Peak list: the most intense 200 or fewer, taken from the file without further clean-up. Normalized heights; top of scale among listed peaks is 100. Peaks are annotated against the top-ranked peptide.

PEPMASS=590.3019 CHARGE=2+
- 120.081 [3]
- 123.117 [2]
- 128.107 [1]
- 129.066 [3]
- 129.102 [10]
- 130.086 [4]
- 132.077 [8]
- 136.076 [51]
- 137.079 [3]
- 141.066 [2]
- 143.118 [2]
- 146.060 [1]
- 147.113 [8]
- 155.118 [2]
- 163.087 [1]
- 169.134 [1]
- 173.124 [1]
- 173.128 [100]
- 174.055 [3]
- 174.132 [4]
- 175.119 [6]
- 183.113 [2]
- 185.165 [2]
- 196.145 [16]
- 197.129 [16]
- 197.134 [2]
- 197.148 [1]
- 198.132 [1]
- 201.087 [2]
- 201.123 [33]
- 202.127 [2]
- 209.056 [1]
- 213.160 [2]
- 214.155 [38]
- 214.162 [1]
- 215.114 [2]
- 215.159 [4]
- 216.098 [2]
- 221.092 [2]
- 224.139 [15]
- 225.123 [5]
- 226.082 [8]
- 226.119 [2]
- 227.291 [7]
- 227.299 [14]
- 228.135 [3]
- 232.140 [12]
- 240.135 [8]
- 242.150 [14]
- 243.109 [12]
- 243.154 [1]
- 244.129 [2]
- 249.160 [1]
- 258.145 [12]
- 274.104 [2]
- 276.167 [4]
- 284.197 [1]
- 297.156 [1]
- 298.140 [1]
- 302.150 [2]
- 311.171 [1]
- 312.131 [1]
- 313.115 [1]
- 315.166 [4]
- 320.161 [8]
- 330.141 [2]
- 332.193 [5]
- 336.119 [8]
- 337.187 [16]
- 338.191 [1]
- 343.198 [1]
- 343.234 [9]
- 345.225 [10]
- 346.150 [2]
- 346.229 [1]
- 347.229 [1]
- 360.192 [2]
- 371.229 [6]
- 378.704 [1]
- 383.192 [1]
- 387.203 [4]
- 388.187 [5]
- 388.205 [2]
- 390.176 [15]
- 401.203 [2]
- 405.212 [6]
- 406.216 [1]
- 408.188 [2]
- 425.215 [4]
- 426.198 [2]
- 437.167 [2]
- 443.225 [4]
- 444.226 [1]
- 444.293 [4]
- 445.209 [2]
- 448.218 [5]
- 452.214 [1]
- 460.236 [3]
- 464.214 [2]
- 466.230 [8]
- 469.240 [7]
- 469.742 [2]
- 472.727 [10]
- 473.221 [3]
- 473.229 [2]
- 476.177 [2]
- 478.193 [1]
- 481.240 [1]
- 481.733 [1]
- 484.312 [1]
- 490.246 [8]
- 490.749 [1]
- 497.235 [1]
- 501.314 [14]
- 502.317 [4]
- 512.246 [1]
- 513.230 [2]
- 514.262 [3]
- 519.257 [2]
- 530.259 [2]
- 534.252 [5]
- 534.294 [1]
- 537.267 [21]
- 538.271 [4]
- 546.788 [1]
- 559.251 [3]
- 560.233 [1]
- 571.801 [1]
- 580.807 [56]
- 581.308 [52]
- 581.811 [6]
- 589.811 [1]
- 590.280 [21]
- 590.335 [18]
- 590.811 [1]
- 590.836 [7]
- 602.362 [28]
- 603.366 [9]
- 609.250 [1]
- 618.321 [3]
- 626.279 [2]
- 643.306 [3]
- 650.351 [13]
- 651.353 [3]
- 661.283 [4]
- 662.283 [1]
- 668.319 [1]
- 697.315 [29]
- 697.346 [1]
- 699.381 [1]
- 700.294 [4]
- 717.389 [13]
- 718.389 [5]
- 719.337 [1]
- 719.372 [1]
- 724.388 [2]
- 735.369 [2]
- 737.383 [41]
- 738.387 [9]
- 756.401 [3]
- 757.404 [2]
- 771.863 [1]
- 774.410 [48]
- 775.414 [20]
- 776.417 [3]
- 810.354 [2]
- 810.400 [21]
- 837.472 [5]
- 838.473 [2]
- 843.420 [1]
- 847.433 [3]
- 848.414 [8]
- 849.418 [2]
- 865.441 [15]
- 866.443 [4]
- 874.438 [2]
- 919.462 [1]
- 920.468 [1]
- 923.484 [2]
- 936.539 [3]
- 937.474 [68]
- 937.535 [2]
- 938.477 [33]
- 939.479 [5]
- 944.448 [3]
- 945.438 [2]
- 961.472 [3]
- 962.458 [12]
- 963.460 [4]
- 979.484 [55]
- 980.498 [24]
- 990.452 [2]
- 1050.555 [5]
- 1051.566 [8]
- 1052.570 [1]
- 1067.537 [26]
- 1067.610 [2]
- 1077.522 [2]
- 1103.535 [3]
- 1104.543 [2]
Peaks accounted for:
129.102 → y1-18
130.086 → y1-17
147.113 → y1
173.128 → a2
174.132 → a2 M+1
183.113 → b2-18
201.123 → b2
202.127 → b2 M+1
297.156 → b3-18
298.140 → b3-17
312.131 → internal NQS-18
315.166 → b3
320.161 → y2-17
330.141 → internal NQS
337.187 → y2
338.191 → y2 M+1
360.192 → y6-18^2
401.203 → internal SLAE
425.215 → b4-18
426.198 → b4-17
443.225 → b4
444.226 → b4 M+1
448.218 → y3-18
466.230 → y3
481.240 → y8-18^2
481.733 → y8-17^2
490.246 → y8^2
490.749 → y8^2 M+1
512.246 → b5-18
513.230 → b5-17
519.257 → y4-18
530.259 → b5
537.267 → y4
538.271 → y4 M+1
546.788 → y9^2
650.351 → y5
651.353 → y5 M+1
697.346 → b7-17
719.372 → y6-18
737.383 → y6
738.387 → y6 M+1
843.420 → b8
847.433 → y7-18
848.414 → y7-17
849.418 → y7-17 M+1
865.441 → y7
866.443 → y7 M+1
961.472 → y8-18
962.458 → y8-17
963.460 → y8-17 M+1
979.484 → y8
Best match: SLNQSLAEW[Trp->Kynurenin]K, high, 90%
PTMs: oxidation to kynurenine on W9
Elemental formula: C51H82N14O18
Cleavages seen: 9 of 9
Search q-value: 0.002
Species: Homo sapiens
Observed mass: 1178.589 Da

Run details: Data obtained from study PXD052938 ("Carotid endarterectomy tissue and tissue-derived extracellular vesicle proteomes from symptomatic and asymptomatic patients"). Source species: Homo sapiens. The digest was prepared with trypsin. The fragmentation method was HCD, and the measurements were made on Orbitrap Exploris 480.